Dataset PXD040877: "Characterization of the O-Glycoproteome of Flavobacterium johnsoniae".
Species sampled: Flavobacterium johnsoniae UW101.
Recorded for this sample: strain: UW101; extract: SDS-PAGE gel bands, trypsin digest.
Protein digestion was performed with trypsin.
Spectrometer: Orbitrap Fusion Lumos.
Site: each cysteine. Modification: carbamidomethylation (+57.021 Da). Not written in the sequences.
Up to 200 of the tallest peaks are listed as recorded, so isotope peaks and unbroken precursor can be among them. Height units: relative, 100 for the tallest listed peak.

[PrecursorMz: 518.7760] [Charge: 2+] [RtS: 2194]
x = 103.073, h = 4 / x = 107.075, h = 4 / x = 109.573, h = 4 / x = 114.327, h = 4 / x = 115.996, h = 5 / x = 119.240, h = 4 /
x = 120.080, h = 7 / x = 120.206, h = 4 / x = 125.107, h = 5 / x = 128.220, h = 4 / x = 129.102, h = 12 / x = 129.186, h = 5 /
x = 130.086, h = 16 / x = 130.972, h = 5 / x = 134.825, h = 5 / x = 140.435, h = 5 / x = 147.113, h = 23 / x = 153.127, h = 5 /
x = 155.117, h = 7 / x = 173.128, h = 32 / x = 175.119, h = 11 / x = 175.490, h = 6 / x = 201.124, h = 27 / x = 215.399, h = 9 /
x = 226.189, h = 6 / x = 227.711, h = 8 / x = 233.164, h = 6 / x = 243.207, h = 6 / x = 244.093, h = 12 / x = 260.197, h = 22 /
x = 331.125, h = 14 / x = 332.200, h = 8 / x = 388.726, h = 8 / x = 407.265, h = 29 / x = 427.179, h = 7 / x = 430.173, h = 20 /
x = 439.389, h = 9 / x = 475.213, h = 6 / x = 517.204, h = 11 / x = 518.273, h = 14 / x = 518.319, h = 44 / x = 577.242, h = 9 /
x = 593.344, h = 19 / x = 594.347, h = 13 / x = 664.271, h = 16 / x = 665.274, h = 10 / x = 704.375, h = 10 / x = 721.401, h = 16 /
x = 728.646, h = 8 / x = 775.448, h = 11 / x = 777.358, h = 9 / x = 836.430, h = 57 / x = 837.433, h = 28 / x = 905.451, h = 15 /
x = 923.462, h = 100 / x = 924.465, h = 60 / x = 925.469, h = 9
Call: LSDQWFLK
Reliability: firm
Other possibilities: none found
Calculated mass: 1035.5389 Da | Precursor error: -1.4 ppm | Explained intensity: 69% | Bonds covered: 7 of 7 | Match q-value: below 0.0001 | Source protein: Valine--tRNA ligase (valS, A5FHM0) | Taxon: Flavobacterium johnsoniae | Observed mass: 1035.537 Da | Residues whose order the peaks leave open: none
Interpreted peaks: 120.080 [imm(F)], 129.102 [y1-18], 130.086 [y1-17], 147.113 [y1], 173.128 [a2], 201.124 [b2], 244.093 [internal DQ], 260.197 [y2], 331.125 [internal SDQ], 407.265 [y3], 427.179 [b4-17], 430.173 [internal DQW], 517.204 [internal SDQW], 577.242 [internal DQWF], 593.344 [y4], 594.347 [y4 13C], 704.375 [y5-17], 721.401 [y5], 777.358 [b6], 836.430 [y6], 837.433 [y6 13C], 905.451 [y7-18], 923.462 [y7], 924.465 [y7 13C], 925.469 [y7 13C2]